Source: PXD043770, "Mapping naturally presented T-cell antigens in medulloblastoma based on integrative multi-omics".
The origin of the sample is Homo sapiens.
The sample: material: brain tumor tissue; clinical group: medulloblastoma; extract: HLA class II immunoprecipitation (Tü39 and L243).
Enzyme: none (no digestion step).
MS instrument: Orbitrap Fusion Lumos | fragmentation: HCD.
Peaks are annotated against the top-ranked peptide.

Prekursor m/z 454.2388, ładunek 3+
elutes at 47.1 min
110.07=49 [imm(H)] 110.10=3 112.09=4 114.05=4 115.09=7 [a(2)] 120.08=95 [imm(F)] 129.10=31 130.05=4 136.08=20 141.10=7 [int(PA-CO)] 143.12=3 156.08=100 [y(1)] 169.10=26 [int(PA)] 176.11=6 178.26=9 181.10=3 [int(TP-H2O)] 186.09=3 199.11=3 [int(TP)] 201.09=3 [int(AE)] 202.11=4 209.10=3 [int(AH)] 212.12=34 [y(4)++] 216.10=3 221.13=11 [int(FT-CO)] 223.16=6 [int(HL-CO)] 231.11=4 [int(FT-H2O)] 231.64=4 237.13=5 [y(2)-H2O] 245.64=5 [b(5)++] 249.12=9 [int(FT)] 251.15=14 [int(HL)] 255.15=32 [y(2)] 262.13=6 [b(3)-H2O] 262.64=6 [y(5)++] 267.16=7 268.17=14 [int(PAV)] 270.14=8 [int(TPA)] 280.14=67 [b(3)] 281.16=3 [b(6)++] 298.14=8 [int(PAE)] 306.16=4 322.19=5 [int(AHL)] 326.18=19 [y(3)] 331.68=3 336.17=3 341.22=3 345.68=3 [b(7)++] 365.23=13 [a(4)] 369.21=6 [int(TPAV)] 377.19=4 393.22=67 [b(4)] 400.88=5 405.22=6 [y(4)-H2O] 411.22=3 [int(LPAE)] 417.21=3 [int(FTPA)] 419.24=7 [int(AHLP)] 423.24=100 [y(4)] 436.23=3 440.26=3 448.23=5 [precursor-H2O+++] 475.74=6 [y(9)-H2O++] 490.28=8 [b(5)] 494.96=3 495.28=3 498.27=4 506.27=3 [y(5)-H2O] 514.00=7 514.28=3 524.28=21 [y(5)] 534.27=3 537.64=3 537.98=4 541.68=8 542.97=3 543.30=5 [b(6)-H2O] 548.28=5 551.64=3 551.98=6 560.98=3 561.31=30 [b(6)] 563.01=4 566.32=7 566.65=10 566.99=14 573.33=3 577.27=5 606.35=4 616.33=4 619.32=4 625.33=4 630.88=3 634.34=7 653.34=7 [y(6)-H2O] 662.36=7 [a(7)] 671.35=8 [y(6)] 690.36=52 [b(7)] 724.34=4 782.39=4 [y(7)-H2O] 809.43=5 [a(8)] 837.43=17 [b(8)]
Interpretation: AAHLPAEFTPAVH (almost certain, 99%)
Mods: none
Elemental formula: C63H93N17O17
Monoisotopic mass: 1359.6935 Da
Error: +0.8 ppm
Backbone bonds with an ion: 10 of 12
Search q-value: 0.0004
Protein's organism: Homo sapiens